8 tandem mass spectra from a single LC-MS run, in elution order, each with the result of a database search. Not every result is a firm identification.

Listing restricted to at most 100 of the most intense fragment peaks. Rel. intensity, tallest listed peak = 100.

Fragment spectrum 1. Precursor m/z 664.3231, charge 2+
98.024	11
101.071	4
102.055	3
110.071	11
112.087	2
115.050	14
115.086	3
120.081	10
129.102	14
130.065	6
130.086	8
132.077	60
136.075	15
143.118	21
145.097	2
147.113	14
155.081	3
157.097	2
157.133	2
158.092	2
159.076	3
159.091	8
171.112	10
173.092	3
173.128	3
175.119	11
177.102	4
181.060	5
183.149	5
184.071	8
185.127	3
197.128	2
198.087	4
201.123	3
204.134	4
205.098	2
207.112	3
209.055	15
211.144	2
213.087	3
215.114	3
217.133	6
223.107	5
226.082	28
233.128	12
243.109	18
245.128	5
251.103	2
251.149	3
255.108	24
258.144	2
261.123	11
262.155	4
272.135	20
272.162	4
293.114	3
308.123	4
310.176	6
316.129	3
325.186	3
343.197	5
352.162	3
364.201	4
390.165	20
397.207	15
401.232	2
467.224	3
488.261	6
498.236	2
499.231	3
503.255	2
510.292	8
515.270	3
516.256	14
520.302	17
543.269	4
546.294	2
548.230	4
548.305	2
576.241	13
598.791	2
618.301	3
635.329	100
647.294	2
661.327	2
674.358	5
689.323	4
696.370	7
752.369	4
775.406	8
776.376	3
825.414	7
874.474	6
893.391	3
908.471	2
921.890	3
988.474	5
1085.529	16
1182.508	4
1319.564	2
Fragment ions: 101.071 -> immonium Q; 102.055 -> immonium E; 129.102 -> y1-H2O; 130.086 -> y1-NH3; 136.075 -> immonium Y; 147.113 -> y1; 159.091 -> immonium W; 215.114 -> a2; 226.082 -> b2-NH3; 243.109 -> b2; 310.176 -> y2; 390.165 -> int PYE; 397.207 -> y3; 510.292 -> y4; 543.269 -> y8++; 576.241 -> int PYEW; 696.370 -> y5; 825.414 -> y6; 988.474 -> y7; 1085.529 -> y8
Proposed peptide: NQPYEWISYK, probable
Bonds covered: 8 of 9; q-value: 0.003; Termini: one end was not made by the enzyme

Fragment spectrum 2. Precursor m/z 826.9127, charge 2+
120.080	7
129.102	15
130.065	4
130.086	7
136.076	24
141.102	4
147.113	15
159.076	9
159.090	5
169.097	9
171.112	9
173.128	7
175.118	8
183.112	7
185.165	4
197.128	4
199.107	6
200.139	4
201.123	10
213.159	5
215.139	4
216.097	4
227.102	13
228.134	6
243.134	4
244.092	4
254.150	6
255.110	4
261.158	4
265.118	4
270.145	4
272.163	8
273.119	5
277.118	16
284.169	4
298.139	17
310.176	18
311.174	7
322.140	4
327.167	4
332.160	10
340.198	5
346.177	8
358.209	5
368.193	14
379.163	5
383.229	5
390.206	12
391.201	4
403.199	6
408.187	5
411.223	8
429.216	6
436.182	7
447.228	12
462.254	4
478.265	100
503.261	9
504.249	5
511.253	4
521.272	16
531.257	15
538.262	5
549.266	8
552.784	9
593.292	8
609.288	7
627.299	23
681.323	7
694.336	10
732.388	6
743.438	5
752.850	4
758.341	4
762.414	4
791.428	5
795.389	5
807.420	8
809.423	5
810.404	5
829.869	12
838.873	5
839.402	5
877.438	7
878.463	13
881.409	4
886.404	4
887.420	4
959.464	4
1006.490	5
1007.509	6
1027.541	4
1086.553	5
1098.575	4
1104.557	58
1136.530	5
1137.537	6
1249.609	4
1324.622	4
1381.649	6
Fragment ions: 129.102 -> y1-H2O; 130.086 -> y1-NH3; 136.076 -> immonium Y; 141.102 -> int PA-CO; 147.113 -> y1; 159.076 -> b2; 169.097 -> int PA; 171.112 -> int GL; 197.128 -> int LT-H2O; 199.107 -> int PE-CO; 215.139 -> int LT; 227.102 -> int PE; 228.134 -> int GLG; 254.150 -> b3-H2O; 272.163 -> b3; 298.139 -> int PEA; 310.176 -> y2; 311.174 -> b4-H2O; 332.160 -> int PAY; 368.193 -> b5-H2O; 411.223 -> int PEAL; 478.265 -> y4; 504.249 -> y9++; 521.272 -> a6; 531.257 -> b6-H2O; 549.266 -> b6; 552.784 -> y10++; 593.292 -> y5; 627.299 -> int PEALTD; 694.336 -> y6; 807.420 -> y7; 878.463 -> y8; 1007.509 -> y9; 1086.553 -> y10-H2O; 1104.557 -> y10; 1249.609 -> y11-H2O; 1324.622 -> y12; 1381.649 -> y13
Proposed peptide: TGLGGYPEALTDPAYK, secure
Bonds covered: 12 of 15; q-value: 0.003; Termini: one end was not made by the enzyme

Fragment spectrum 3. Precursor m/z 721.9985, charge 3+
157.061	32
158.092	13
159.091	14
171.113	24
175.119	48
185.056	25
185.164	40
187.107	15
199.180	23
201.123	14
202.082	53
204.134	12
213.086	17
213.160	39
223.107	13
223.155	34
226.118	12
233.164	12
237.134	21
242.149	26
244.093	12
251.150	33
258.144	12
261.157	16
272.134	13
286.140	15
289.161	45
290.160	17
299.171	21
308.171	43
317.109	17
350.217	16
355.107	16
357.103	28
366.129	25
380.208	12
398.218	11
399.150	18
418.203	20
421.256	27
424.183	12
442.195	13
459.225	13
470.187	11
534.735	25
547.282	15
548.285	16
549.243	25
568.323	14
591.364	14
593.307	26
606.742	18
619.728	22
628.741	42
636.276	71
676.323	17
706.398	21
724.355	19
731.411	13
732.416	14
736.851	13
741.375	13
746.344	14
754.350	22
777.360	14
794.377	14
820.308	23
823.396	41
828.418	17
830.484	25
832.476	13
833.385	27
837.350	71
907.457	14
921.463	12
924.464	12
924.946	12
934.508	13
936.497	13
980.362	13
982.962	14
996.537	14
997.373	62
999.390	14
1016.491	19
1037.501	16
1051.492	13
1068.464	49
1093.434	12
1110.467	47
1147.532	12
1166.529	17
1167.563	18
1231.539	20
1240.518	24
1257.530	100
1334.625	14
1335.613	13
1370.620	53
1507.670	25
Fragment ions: 158.092 -> y1-NH3; 175.119 -> y1; 185.056 -> b2-NH3; 202.082 -> b2; 242.149 -> int GLA; 272.134 -> y2-NH3; 286.140 -> int N(+0.98)GL; 289.161 -> y2; 308.171 -> int AVH; 317.109 -> b3; 350.217 -> int VHI; 357.103 -> b4-NH3; 398.218 -> int HIF; 418.203 -> y3; 421.256 -> int LAVH; 470.187 -> b5-NH3; 549.243 -> y4; 636.276 -> y5; 754.350 -> y12++; 777.360 -> b8-NH3; 794.377 -> b8; 837.350 -> y7; 907.457 -> b9; 980.362 -> y8-NH3; 997.373 -> y8; 1037.501 -> b10-NH3; 1093.434 -> y9-NH3; 1110.467 -> y9; 1240.518 -> y10-NH3; 1257.530 -> y10; 1370.620 -> y11; 1507.670 -> y12
Proposed peptide: SNN(+0.98)GLAVHIFLC(+57.02)NSSMENR, probable
Bonds covered: 13 of 18; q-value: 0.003

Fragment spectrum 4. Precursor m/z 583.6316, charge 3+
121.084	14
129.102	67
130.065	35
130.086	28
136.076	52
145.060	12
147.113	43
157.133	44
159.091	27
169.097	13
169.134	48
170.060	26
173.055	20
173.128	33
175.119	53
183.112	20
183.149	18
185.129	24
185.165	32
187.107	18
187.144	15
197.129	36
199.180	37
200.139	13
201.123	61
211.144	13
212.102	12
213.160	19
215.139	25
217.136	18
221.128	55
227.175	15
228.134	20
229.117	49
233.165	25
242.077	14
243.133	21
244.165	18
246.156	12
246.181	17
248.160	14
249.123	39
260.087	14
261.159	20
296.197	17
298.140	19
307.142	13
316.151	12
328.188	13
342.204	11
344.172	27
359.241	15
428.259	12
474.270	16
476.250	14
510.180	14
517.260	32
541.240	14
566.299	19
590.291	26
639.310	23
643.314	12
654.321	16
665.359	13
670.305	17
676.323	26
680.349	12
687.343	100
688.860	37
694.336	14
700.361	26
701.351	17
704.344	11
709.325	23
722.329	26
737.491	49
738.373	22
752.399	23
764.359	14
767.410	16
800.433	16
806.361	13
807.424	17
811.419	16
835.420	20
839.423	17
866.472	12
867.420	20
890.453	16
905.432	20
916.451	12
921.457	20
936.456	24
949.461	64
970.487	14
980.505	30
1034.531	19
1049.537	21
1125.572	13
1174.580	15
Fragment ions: 129.102 -> y1-H2O; 130.086 -> y1-NH3; 145.060 -> a2; 147.113 -> y1; 173.055 -> b2; 242.077 -> b3-H2O; 248.160 -> y2; 260.087 -> b3; 344.172 -> y6++; 476.250 -> y4; 510.180 -> b5; 541.240 -> int PNNNT; 590.291 -> y5; 680.349 -> y12-NH3++; 687.343 -> y6; 688.860 -> y12++; 694.336 -> a7; 722.329 -> b7; 800.433 -> y7; 807.424 -> a8; 835.420 -> b8; 949.461 -> b9
Proposed peptide: DGSIDLVINLPNNNTK, carrying a sodium ion in place of a proton (+21.982 Da) at an undetermined site, probable

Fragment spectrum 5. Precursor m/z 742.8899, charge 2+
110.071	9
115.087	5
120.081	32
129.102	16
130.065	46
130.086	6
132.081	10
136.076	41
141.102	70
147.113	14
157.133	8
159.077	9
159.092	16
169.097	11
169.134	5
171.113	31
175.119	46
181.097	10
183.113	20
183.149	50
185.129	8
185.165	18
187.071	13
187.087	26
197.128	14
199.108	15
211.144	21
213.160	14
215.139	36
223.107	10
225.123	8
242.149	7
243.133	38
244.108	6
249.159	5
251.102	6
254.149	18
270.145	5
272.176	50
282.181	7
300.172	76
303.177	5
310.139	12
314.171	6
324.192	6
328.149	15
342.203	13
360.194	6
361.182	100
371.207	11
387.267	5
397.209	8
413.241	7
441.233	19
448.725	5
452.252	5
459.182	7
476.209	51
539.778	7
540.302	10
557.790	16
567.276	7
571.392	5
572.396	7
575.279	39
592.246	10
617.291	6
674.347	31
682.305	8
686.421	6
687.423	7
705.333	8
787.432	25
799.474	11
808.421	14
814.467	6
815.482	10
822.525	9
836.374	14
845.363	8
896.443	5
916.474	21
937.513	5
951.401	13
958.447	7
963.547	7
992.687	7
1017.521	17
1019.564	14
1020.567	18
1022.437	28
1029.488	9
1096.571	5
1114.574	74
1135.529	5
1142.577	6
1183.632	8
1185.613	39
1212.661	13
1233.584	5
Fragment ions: 159.092 -> immonium W; 175.119 -> y1; 270.145 -> int APT; 272.176 -> a2; 300.172 -> b2; 310.139 -> int PTE-H2O; 314.171 -> int VVN(+0.98); 324.192 -> int ELV-H2O; 328.149 -> int PTE; 342.203 -> int ELV; 361.182 -> y3; 371.207 -> b3; 441.233 -> int PTEL; 459.182 -> y4-NH3; 476.209 -> y4; 540.302 -> int PTELV; 557.790 -> y10++; 575.279 -> y5; 674.347 -> y6; 787.432 -> y7; 916.474 -> y8; 1017.521 -> y9; 1096.571 -> y10-H2O; 1114.574 -> y10; 1185.613 -> y11
Proposed peptide: LWAPTELVVN(+0.98)GER, secure
Bonds covered: 10 of 12; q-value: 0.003

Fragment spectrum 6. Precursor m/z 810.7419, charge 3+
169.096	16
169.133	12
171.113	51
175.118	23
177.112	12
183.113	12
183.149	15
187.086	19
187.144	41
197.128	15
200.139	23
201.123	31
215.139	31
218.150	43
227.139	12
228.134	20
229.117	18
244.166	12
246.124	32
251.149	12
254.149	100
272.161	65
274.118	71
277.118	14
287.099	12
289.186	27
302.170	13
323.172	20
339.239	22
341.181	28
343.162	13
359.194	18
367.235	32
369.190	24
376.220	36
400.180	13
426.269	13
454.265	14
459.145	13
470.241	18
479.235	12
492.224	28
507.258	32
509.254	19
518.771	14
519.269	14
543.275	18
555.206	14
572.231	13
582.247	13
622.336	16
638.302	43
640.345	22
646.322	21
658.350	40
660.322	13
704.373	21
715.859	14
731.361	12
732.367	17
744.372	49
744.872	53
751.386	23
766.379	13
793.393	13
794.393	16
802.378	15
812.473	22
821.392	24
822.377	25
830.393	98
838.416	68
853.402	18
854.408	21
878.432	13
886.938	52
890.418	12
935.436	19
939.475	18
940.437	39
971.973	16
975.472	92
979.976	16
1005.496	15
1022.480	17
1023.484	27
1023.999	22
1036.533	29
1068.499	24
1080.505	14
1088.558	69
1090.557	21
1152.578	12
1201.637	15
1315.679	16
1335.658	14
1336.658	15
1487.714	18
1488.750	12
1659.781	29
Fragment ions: 171.113 -> b2; 187.144 -> int LT-CO; 197.128 -> int LT-H2O; 200.139 -> y2-H2O; 201.123 -> y2-NH3; 215.139 -> int LT; 218.150 -> y2; 228.134 -> int NI; 244.166 -> a3; 246.124 -> int SW-CO; 251.149 -> int LH; 254.149 -> b3-H2O; 272.161 -> b3; 274.118 -> int SW; 287.099 -> int GN(+0.98)N; 289.186 -> y3; 302.170 -> int TLS; 343.162 -> int N(+0.98)NI; 359.194 -> y4-NH3; 367.235 -> b4-H2O; 376.220 -> y4; 400.180 -> int GN(+0.98)NI; 454.265 -> b5-H2O; 479.235 -> y9-H2O++; 507.258 -> y5; 638.302 -> y6; 640.345 -> b6-H2O; 658.350 -> b6; 715.859 -> y13++; 744.372 -> y14++; 744.872 -> y14++ iso1; 751.386 -> y7; 821.392 -> y8-NH3; 830.393 -> y16++; 838.416 -> y8; 878.432 -> y17-NH3++; 886.938 -> y17++; 975.472 -> y9; 979.976 -> y18++; 1023.484 -> y19++; 1088.558 -> y10; 1201.637 -> y11; 1315.679 -> y12; 1487.714 -> y14; 1659.781 -> y16
Proposed peptide: GLTLSWIGDGN(+0.98)NILHSIMMSAAK, favoured; GLTLSWIGDGNN(+0.98)ILHSIMMSAAK, outside chance

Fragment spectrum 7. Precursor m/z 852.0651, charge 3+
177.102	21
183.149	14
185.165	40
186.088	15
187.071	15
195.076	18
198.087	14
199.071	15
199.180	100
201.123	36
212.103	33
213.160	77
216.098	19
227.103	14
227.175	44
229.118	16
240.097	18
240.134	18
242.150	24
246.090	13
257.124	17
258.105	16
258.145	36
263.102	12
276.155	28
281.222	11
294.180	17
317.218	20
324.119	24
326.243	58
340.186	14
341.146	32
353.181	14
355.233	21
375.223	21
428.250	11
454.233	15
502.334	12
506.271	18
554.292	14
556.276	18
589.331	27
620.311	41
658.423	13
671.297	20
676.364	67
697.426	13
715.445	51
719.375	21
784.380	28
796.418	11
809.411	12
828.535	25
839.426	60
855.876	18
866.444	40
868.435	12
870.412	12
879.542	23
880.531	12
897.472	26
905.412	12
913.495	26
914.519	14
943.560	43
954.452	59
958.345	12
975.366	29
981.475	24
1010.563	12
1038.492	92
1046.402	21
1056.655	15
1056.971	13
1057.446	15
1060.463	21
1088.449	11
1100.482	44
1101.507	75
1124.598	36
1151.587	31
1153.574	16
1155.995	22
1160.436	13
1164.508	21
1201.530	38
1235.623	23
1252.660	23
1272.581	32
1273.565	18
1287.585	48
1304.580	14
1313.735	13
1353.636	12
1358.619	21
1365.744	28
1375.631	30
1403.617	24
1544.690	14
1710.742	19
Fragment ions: 199.180 -> a2; 227.175 -> b2; 258.145 -> y2-H2O; 276.155 -> y2; 355.233 -> b3; 375.223 -> y3; 506.271 -> y4; 620.311 -> y5; 719.375 -> y6; 855.876 -> y15++; 866.444 -> y7; 905.412 -> y16++; 981.475 -> y8; 1038.492 -> y9; 1056.971 -> y19++; 1100.482 -> y20++; 1151.587 -> y10; 1155.995 -> y21-NH3++; 1164.508 -> y21++; 1201.530 -> b11; 1272.581 -> b12; 1353.636 -> y12; 1403.617 -> b13; 1710.742 -> y15
Proposed peptide: ILQSSSEVGYDAMLGDFVNMVEK plus a sodium ion in place of a proton (+21.982 Da), site not determined, probable

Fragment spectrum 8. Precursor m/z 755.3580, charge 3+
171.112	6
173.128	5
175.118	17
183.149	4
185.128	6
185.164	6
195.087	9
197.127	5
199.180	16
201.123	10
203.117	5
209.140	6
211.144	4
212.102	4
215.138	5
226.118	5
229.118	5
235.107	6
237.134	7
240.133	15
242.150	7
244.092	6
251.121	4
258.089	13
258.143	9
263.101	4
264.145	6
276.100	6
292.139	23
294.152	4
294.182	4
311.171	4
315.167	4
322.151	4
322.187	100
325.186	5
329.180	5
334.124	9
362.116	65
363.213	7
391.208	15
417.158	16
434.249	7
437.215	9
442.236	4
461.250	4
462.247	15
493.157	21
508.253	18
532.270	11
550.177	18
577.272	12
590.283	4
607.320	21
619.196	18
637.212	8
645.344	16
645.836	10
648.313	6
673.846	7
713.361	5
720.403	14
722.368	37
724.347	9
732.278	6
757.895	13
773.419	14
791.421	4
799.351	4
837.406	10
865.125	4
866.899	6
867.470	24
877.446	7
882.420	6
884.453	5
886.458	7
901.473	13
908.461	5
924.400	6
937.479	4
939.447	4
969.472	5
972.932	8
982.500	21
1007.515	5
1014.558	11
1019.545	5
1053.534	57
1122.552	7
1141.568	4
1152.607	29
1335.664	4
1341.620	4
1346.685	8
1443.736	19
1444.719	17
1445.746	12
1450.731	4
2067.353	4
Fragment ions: 171.112 -> int VA; 173.128 -> int SL-CO; 175.118 -> y1; 185.128 -> int LA; 195.087 -> int GH; 201.123 -> int SL; 209.140 -> int HV-CO; 226.118 -> int APG; 235.107 -> int DF-CO; 237.134 -> int HV; 240.133 -> int GSL-H2O; 258.089 -> int MGS-H2O; 258.143 -> int GSL; 263.101 -> int DF; 276.100 -> int MGS; 292.139 -> int PGH; 322.187 -> y2; 329.180 -> int GSLA; 334.124 -> a3; 362.116 -> b3; 391.208 -> int PGHV; 437.215 -> y3; 462.247 -> int PGHVA; 493.157 -> b4; 508.253 -> y4; 550.177 -> b5; 577.272 -> int PGHVAD; 607.320 -> y5; 619.196 -> b6-H2O; 637.212 -> b6; 673.846 -> y12++; 713.361 -> y13-H2O++; 720.403 -> y6; 722.368 -> y13++; 732.278 -> b7-H2O; 757.895 -> y14++; 867.470 -> y7; 877.446 -> y17-H2O++; 886.458 -> y17++; 982.500 -> y8; 1053.534 -> y9; 1152.607 -> y10; 1346.685 -> y12; 1443.736 -> y13
Proposed peptide: C(+39.99)AFMGSLAPGHVADFLVADFR, favoured

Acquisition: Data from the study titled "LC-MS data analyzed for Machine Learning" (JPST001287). The sample was sourced from Mus musculus. Liver homogenized in phase-transfer surfactant, reduced (TCEP), alkylated (iodoacetamide), digested with trypsin and Lys-C, StageTip C18 desalted; optional light/heavy dimethyl labelling; nanoLC (EASY-nLC 1000, C18) with Q Exactive MS/MS. Sample conditions: strain: C57BL/6; material: liver; health: healthy adult male; extract: tryptic and Lys-C peptides. The digesting enzyme was trypsin. Spectra from Q Exactive.